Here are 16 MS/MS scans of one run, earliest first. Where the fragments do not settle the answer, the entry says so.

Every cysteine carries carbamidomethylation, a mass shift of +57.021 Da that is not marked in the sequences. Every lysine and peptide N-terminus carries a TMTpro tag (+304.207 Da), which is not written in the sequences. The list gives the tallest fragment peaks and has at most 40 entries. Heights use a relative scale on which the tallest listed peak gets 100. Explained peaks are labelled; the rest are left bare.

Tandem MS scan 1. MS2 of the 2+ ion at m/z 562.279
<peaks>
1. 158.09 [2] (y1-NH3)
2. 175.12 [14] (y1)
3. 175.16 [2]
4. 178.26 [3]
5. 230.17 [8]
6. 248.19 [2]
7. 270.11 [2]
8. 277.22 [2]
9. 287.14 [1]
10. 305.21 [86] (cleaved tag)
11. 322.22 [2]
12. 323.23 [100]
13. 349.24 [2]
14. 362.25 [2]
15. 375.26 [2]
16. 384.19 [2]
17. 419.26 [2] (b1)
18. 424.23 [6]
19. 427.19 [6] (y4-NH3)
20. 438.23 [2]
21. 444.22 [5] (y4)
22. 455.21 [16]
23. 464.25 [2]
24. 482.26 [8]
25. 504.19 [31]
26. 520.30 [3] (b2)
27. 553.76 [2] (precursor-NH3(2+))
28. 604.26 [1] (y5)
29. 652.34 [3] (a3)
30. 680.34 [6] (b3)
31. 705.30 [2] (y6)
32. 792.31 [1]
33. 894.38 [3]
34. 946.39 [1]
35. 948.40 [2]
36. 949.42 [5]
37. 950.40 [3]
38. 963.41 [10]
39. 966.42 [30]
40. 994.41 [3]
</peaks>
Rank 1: NTCPGDR (0.90)
Modifications: only the fixed ones; Formula: C38[13C]7H75N13[15N]2O16S; Bond coverage: 4 of 6; Protein: Serine hydroxymethyltransferase, mitochondrial (Shmt2, Q9CZN7); Protein positions: 410-416; Organism: Mus musculus

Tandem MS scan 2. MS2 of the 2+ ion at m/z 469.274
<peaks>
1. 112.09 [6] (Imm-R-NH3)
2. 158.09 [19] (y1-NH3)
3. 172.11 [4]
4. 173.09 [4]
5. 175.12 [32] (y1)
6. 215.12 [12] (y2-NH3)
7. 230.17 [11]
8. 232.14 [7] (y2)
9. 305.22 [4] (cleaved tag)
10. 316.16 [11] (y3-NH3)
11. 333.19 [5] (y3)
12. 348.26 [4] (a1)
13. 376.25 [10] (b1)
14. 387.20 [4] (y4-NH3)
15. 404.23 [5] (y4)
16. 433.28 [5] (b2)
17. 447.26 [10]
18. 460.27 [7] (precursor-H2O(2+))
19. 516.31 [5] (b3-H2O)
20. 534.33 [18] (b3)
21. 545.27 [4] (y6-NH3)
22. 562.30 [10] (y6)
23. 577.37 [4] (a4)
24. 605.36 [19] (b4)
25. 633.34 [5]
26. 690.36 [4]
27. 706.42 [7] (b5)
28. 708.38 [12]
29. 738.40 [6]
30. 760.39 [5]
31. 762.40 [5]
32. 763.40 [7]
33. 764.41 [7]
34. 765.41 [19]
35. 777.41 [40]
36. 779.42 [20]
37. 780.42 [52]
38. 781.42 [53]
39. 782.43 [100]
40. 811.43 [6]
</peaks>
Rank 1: AGTATGR (0.99)
Modifications: only the fixed ones; Formula: C32[13C]7H69N11[15N]2O13; Bond coverage: 6 of 6; Protein: ATP synthase F(1) complex catalytic subunit beta, mitochondrial (Atp5f1b, P56480); Protein positions: 56-62; Organism: Mus musculus

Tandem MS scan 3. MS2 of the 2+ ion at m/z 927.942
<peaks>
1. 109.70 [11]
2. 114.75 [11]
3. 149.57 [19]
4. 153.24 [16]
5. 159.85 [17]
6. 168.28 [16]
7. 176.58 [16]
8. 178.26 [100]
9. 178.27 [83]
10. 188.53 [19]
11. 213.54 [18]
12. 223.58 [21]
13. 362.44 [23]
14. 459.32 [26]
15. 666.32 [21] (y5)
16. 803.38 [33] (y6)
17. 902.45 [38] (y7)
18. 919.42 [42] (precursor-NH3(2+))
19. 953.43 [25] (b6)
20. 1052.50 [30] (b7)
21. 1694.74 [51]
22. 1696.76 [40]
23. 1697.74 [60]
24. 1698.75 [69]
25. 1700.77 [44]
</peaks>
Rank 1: GSNTCEVHFENTR (0.90)
Modifications: only the fixed ones; Formula: C70[13C]7H120N22[15N]2O27S; Bond coverage: 3 of 12; Protein: Complex I assembly factor ACAD9, mitochondrial (Acad9, Q8JZN5); Protein positions: 271-283; Organism: Mus musculus

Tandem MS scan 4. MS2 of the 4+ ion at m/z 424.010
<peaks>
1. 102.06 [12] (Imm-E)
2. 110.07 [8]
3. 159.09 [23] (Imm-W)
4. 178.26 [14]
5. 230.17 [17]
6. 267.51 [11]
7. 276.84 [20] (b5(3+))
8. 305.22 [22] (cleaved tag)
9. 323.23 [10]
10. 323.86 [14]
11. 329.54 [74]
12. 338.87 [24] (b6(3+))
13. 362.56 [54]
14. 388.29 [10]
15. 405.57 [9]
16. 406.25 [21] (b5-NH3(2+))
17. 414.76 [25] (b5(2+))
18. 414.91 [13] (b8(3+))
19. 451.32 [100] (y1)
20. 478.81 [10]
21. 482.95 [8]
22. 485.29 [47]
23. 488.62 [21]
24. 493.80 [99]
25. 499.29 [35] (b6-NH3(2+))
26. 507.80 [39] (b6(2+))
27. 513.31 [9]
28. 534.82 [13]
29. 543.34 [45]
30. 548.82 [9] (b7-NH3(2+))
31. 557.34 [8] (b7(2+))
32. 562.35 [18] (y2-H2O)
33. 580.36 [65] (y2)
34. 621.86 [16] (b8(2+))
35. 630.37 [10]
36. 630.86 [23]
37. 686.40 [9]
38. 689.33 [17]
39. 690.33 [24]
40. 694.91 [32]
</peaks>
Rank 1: RRPGGWVEK (0.95)
Modifications: only the fixed ones; Formula: C64[13C]14H127N19[15N]4O18; Bond coverage: 4 of 8; Protein: Sodium/potassium-transporting ATPase subunit alpha-1 (Atp1a1, Q8VDN2); Protein positions: 1011-1019; Organism: Mus musculus

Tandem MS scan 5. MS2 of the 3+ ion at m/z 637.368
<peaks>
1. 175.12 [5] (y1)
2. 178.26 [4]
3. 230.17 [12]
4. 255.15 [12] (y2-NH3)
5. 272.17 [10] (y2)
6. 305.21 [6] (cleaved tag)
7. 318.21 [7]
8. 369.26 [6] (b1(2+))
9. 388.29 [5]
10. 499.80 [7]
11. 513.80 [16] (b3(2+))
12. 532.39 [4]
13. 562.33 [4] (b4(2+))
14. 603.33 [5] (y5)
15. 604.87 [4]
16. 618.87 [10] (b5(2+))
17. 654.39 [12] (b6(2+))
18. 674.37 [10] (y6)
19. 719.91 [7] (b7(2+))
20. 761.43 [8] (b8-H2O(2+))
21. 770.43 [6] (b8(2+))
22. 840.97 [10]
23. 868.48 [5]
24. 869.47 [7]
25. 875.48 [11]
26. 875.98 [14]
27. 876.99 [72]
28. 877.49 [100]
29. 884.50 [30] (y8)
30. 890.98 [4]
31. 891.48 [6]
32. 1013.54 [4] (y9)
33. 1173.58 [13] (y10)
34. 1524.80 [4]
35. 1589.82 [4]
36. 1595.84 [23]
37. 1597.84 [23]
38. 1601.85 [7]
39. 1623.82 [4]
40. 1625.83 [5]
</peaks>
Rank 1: KCEPIAMTVPR (0.99)
Modifications: only the fixed ones; Formula: C71[13C]14H146N18[15N]4O22S2; Bond coverage: 10 of 10; Protein: Coronin-1A (Coro1a, O89053); Protein positions: 344-354; Organism: Mus musculus

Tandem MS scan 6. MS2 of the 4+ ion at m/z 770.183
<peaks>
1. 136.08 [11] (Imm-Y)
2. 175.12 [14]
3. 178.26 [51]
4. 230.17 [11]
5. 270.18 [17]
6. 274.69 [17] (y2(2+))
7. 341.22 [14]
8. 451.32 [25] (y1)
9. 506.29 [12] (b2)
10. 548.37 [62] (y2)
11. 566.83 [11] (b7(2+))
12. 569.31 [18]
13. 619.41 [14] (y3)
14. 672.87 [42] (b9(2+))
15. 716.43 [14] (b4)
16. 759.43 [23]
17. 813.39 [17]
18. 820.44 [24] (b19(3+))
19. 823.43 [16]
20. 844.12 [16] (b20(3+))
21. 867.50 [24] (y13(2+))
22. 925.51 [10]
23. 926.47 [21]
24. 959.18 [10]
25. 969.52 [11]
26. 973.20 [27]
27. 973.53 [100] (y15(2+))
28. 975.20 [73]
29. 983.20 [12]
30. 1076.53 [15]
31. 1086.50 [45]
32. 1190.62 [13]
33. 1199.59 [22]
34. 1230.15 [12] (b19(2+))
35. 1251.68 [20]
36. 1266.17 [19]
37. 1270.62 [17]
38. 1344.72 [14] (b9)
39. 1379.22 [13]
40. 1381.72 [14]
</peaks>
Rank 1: NSPLPYRPDSRPLTPTYAQAPK (0.90)
Modifications: only the fixed ones; Formula: C127[13C]14H223N33[15N]4O39; Bond coverage: 7 of 21; Protein: Actin-binding LIM protein 1 (Ablim1, Q8K4G5); Protein positions: 573-594; Organism: Mus musculus

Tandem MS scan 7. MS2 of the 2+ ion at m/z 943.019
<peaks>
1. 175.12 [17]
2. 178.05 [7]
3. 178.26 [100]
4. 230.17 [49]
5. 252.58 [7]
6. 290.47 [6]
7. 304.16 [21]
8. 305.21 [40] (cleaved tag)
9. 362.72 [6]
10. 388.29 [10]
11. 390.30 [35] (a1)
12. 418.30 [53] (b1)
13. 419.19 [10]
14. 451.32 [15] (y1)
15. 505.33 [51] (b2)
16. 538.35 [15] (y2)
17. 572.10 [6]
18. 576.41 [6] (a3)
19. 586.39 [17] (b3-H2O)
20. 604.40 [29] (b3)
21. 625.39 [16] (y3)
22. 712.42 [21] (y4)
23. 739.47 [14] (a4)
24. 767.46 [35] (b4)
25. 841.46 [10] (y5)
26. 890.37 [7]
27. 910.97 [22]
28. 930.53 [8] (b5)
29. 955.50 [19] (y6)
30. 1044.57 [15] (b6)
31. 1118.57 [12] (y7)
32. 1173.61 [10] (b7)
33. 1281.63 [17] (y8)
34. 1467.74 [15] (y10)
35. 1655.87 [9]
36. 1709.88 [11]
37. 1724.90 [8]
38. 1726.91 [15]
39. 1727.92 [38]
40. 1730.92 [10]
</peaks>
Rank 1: ISVYYNESSSK (0.99)
Modifications: only the fixed ones; Formula: C72[13C]14H135N15[15N]4O27; Bond coverage: 10 of 10; Protein: Tubulin beta-6 chain (Tubb6, Q922F4); Protein positions: 47-57; Organism: Mus musculus

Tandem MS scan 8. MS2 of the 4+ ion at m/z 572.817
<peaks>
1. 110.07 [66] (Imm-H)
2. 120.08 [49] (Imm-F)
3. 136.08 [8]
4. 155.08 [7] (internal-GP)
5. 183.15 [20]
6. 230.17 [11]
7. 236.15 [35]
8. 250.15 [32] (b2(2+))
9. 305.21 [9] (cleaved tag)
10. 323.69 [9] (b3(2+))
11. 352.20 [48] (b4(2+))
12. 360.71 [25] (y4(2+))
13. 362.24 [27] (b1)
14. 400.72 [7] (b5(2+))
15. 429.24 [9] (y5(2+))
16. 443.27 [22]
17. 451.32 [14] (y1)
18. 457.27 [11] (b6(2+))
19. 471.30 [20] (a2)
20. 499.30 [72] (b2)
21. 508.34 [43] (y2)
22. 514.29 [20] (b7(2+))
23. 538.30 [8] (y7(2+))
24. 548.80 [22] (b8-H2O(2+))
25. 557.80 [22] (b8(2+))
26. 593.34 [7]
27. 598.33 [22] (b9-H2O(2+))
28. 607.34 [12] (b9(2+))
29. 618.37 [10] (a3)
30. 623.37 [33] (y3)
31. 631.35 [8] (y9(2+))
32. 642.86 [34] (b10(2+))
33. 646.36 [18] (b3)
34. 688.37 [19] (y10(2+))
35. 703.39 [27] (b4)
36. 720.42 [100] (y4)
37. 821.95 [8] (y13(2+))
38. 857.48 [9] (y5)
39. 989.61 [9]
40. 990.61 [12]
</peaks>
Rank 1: GHFGPINSVAFHPDGK (0.99)
Modifications: only the fixed ones; Formula: C93[13C]14H160N24[15N]4O27; Bond coverage: 15 of 15; Protein: Eukaryotic translation initiation factor 3 subunit I (Eif3i, Q9QZD9); Protein positions: 283-298; Organism: Mus musculus

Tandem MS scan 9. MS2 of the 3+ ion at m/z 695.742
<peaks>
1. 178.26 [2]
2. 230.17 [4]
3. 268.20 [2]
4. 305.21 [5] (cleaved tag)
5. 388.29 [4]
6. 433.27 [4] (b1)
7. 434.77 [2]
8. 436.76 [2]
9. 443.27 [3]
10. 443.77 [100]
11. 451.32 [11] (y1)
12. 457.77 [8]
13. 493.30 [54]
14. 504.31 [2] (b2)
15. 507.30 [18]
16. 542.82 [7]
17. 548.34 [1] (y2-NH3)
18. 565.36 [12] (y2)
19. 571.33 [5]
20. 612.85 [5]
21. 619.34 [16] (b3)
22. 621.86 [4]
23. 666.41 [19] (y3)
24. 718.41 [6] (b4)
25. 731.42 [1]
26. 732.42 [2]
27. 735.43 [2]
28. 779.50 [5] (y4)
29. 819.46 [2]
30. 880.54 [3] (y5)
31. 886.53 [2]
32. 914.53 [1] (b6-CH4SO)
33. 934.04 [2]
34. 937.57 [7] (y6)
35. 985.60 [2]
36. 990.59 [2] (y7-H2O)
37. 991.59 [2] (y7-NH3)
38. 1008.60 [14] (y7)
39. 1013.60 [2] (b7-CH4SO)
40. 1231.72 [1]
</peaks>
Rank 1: QADVM(ox)IVAGTLTNK (0.90)
Modifications: oxidation on M5; Formula: C78[13C]14H159N19[15N]4O28S; Bond coverage: 11 of 13; Protein: NADH dehydrogenase [ubiquinone] iron-sulfur protein 7, mitochondrial (Ndufs7, Q9DC70); Protein positions: 127-140; Organism: Mus musculus

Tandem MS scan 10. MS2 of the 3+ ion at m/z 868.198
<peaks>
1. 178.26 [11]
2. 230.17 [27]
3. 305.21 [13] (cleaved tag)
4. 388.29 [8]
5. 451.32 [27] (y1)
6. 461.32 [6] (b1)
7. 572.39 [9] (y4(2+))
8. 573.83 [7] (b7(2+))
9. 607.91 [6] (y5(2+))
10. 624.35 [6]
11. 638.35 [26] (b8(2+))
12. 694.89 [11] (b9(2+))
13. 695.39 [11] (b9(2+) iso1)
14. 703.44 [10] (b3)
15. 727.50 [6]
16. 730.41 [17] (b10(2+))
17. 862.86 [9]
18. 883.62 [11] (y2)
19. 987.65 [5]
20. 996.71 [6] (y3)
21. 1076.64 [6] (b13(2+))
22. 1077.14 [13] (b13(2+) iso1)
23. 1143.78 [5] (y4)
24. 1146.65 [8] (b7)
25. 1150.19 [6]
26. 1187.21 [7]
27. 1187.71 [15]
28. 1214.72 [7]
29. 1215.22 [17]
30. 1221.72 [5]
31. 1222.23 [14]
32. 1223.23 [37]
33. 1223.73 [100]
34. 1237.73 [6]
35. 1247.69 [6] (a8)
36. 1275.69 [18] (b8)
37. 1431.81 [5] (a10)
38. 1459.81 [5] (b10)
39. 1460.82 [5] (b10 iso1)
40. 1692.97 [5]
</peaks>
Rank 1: RIESLNEEIAFLKK (0.99)
Modifications: only the fixed ones; Formula: C100[13C]21H203N23[15N]6O32; Bond coverage: 9 of 13; Protein: Desmin (Des, P31001); Protein positions: 227-240; Organism: Mus musculus

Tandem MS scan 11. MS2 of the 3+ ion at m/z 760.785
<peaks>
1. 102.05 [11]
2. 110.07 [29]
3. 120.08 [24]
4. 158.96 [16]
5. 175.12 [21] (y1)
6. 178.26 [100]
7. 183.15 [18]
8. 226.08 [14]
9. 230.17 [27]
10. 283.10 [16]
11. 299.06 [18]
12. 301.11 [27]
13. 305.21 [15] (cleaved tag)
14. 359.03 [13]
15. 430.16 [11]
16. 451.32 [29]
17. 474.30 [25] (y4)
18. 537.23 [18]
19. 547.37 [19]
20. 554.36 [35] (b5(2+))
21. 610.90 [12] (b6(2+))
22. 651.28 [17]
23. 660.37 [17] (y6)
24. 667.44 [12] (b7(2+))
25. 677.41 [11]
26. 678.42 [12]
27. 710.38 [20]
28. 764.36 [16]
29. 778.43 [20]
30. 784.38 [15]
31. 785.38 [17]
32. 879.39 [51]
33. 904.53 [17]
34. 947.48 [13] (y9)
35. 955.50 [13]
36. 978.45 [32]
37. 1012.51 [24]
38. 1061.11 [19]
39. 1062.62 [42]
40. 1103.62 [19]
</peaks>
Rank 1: GKVVDLLATDADIVSR (0.90)
Modifications: only the fixed ones; Formula: C88[13C]14H176N22[15N]4O31; Bond coverage: 6 of 15; Protein: Adenylosuccinate synthetase isozyme 1 (Adss1, P28650); Protein positions: 47-62; Organism: Mus musculus

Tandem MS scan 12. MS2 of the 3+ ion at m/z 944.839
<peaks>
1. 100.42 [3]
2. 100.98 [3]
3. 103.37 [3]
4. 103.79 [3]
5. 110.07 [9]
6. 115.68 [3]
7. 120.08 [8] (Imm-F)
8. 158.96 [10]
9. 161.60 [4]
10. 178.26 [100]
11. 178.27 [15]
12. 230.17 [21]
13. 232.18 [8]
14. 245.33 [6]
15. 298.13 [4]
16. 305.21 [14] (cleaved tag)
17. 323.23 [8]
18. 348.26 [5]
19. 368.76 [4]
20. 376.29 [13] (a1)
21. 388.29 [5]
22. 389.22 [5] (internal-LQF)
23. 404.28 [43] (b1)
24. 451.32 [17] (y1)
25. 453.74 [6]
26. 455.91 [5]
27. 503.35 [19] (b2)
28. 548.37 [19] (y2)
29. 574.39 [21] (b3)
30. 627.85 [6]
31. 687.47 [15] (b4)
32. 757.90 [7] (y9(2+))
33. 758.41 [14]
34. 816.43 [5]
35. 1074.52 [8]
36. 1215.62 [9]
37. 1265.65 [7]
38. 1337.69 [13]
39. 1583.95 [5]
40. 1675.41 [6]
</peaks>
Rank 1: VVAIGECGLDFDRLQFCPK (0.90)
Modifications: only the fixed ones; Formula: C114[13C]14H204N28[15N]4O35S2; Bond coverage: 7 of 18; Protein: Deoxyribonuclease TATDN1 (Tatdn1, Q6P8M1); Protein positions: 107-125; Organism: Mus musculus

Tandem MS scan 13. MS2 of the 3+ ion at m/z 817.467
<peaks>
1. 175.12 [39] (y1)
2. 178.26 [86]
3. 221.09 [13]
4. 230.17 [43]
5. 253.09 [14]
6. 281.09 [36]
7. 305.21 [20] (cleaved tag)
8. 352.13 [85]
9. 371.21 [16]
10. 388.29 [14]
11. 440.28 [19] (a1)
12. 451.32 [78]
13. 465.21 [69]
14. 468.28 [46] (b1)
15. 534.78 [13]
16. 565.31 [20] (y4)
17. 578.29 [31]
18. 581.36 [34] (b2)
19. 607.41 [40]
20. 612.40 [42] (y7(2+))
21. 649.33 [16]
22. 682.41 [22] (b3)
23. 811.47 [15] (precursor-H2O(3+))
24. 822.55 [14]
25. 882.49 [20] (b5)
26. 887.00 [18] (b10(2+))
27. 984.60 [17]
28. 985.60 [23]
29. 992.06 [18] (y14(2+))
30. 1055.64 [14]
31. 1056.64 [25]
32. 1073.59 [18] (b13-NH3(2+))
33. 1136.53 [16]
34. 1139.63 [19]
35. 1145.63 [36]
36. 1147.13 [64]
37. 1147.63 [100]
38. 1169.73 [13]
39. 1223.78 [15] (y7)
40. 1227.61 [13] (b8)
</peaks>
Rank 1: YLTAEETDKIINYLR (0.99)
Modifications: only the fixed ones; Formula: C99[13C]14H182N22[15N]4O33; Bond coverage: 8 of 14; Protein: Nuclear receptor coactivator 5 (Ncoa5, Q91W39); Protein positions: 354-368; Organism: Mus musculus

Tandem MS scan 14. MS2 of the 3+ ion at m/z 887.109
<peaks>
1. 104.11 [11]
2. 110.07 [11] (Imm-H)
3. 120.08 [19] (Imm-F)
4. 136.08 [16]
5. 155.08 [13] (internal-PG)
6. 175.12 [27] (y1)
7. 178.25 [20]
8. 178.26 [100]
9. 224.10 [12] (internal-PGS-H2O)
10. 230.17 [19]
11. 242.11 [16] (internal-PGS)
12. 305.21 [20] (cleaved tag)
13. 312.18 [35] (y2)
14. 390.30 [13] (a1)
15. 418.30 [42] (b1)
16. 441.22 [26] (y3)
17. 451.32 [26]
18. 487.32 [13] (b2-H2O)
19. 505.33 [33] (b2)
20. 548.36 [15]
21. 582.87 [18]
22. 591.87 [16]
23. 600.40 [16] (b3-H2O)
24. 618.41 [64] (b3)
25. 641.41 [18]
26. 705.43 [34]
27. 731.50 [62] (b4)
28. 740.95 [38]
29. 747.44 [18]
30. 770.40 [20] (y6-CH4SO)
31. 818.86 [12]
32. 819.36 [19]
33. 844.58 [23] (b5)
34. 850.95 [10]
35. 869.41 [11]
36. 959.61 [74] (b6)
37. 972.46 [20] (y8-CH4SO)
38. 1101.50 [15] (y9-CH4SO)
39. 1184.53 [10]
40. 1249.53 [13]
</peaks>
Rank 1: ISLLLDPGSFM(ox)ESDM(ox)FVEHR (0.90)
Modifications: oxidation on M11 and oxidation on M15; Formula: C111[13C]7H184N26[15N]2O37S2; Bond coverage: 9 of 19; Protein: Propionyl-CoA carboxylase beta chain, mitochondrial (Pccb, Q99MN9); Protein positions: 72-91; Organism: Mus musculus

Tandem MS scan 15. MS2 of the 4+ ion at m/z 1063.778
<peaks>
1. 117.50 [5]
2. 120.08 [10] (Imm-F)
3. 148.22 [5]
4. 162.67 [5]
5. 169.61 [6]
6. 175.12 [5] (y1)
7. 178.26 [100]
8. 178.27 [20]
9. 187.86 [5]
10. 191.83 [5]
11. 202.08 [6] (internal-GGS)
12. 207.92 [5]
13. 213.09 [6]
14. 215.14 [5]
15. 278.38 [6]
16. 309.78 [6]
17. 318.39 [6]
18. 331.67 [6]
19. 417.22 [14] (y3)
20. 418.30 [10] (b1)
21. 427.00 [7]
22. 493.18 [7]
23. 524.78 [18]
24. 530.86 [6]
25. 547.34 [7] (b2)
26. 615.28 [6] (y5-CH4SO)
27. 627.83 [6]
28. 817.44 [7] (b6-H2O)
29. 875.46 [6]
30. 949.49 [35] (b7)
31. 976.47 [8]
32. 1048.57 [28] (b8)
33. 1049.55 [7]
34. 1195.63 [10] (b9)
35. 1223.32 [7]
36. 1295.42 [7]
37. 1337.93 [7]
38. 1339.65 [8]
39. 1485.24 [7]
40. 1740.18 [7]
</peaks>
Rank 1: IEGGSSNVFSM(ox)FEQTQIQEFKEAFTIM(ox)DQNR (0.60)

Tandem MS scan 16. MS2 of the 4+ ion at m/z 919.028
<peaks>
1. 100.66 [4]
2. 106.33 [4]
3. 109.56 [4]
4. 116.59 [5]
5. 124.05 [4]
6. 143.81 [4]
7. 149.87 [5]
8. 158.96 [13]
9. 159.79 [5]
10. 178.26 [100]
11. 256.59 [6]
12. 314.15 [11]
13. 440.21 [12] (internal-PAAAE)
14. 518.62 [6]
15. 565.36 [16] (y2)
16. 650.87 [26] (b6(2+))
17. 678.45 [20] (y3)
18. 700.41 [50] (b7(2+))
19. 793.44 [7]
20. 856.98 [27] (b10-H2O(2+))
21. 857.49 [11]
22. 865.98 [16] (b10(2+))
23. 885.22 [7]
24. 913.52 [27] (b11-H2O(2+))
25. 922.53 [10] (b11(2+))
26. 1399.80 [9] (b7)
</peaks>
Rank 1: KYAVDDVPFSIPAAAEVADLSNIINK (0.60)

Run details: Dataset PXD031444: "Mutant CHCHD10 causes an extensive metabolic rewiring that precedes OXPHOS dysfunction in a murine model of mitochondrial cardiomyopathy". The origin of the sample is Mus musculus. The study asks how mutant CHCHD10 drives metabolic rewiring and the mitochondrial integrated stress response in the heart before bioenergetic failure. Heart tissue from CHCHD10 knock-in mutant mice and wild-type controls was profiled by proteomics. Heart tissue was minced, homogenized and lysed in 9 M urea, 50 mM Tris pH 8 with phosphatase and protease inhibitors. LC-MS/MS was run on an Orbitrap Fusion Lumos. The proteins were cleaved with trypsin. Recorded with HCD fragmentation (instrument: Orbitrap Fusion Lumos).